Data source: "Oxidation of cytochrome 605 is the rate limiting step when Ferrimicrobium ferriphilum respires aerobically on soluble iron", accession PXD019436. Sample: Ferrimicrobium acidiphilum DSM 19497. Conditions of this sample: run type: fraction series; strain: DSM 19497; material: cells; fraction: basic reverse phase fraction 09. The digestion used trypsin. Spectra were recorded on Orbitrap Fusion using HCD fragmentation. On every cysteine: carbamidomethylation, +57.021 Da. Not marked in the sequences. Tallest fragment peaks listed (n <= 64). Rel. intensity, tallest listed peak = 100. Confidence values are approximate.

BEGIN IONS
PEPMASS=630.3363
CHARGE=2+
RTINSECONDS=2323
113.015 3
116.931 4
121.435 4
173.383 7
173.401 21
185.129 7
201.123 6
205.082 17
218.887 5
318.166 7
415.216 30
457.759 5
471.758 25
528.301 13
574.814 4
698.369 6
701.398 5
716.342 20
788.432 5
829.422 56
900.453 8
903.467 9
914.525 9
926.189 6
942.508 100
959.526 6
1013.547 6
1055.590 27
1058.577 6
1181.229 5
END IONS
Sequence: FRDPAELLLAD - medium
Measured neutral mass: 1258.658 Da
Matched peaks:
185.13 → int. LA
205.08 → y2
318.17 → y3
415.22 → b7++
471.76 → b8++
528.30 → b9++
716.34 → b6
829.42 → b7
942.51 → b8
1055.59 → b9